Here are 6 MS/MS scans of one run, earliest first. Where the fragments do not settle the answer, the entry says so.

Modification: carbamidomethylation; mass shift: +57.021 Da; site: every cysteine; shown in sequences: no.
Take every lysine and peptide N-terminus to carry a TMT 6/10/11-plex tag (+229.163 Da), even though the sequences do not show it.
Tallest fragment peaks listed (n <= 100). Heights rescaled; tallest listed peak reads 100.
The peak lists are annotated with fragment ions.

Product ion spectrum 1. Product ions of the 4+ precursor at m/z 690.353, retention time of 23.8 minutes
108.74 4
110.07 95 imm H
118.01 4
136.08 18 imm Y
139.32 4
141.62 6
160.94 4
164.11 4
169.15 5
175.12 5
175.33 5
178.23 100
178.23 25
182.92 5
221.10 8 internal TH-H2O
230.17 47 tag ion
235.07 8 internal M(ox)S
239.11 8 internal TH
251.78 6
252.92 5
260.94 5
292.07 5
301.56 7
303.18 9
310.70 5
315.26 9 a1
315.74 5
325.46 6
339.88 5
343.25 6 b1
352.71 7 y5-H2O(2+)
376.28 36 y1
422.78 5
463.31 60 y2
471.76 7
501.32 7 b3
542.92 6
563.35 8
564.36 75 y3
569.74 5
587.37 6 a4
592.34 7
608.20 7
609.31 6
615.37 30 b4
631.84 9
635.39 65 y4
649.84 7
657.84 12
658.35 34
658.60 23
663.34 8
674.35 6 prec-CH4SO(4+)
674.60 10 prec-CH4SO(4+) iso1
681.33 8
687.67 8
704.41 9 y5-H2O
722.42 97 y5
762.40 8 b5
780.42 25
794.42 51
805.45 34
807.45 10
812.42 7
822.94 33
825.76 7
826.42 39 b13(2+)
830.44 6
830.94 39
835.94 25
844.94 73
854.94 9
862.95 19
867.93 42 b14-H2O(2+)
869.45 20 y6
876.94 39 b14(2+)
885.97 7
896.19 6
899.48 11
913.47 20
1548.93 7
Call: LGTNM(ox)YSASRPVETHM(ox)SATSK - 0.99
Precursor neutral mass: 2757.383 Da
Order not shown by the fragments: G2-T3, Y6-E13

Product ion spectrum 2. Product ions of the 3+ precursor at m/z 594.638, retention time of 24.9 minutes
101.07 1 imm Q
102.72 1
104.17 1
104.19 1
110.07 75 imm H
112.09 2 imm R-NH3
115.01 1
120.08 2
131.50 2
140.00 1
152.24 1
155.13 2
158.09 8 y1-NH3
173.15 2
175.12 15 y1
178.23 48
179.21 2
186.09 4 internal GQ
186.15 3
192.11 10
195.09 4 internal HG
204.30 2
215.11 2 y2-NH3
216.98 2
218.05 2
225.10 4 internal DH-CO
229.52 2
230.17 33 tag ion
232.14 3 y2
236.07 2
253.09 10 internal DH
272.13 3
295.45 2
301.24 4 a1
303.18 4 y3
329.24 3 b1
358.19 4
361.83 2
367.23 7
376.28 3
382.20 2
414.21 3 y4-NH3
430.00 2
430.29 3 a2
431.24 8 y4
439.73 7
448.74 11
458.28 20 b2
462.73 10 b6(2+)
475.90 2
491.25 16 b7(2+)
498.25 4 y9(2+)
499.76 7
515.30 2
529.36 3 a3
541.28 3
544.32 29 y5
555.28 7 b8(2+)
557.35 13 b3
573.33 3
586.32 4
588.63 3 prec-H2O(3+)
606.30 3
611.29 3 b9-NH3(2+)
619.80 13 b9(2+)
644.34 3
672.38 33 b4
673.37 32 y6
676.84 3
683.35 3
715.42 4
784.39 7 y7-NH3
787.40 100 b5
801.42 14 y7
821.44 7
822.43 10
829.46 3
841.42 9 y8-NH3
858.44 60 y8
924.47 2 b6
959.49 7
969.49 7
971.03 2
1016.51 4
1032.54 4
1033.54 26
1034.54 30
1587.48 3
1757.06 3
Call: VEVDDHGQELQAGR - 0.99
Precursor neutral mass: 1780.892 Da
Order not shown by the fragments: none

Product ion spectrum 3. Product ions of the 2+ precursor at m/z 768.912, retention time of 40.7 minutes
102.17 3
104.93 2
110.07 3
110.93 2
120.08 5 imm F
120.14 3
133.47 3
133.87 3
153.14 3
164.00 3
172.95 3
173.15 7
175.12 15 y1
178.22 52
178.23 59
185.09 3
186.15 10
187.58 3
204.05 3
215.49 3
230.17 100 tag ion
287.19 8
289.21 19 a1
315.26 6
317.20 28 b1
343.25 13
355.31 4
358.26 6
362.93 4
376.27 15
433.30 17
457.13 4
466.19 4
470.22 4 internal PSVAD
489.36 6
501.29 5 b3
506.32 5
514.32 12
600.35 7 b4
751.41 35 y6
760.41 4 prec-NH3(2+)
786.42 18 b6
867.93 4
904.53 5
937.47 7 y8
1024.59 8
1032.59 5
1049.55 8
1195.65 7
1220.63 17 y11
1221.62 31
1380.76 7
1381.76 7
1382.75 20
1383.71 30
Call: SPSVADFSTQIR - 0.90
Precursor neutral mass: 1535.809 Da
Order not shown by the fragments: P2-S3, A5-D6, F7-I11

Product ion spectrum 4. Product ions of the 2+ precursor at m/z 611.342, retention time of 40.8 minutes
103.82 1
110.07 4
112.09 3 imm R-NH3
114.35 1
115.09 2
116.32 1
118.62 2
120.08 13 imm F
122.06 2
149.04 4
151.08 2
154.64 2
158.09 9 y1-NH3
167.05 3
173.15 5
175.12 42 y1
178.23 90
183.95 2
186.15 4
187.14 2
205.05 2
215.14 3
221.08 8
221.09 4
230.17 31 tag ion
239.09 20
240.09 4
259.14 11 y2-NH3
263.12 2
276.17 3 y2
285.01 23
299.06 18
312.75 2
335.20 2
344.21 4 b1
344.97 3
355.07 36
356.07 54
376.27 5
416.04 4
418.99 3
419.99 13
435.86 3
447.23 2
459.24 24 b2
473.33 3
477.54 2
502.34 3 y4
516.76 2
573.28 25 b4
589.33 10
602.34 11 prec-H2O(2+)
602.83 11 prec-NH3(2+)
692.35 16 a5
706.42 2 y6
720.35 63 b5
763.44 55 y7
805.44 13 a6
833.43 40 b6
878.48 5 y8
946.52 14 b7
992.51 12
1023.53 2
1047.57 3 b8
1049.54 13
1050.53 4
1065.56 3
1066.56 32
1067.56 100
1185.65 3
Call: NDGGFLLTR - 0.99
Precursor neutral mass: 1220.669 Da
Order not shown by the fragments: none

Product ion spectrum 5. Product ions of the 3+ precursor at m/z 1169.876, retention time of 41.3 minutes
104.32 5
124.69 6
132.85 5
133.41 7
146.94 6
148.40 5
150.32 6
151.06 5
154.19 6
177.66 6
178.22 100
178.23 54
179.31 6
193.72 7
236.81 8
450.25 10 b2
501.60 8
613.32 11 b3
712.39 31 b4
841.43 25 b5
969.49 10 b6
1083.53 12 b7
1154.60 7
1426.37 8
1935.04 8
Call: GYYVEQNVSSSSDIVTM(ox)EEGASM(ox)EEVHLR - 0.60
Precursor neutral mass: 3506.606 Da

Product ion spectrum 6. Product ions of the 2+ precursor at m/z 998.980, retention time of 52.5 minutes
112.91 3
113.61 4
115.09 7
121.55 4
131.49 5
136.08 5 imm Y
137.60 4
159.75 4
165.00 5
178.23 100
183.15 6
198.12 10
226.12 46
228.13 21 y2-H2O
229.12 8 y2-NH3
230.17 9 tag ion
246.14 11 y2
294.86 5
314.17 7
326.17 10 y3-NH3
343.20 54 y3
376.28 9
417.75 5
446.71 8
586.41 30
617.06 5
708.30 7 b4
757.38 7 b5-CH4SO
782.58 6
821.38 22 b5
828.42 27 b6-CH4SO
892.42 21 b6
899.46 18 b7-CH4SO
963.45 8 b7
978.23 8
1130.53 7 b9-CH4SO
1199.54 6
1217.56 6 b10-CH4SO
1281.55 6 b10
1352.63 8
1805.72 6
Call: NM(ox)CGLAACASYPIPQV - 0.90
Precursor neutral mass: 1995.945 Da
Order not shown by the fragments: N1-G4, C8-S10, Y11-I13, Q15-V16

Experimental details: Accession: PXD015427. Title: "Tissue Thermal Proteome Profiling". The biological material was derived from Rattus norvegicus. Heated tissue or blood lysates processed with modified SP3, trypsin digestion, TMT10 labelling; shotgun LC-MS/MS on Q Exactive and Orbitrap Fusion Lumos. Digestion protease: trypsin. Method used for fragmentation: HCD.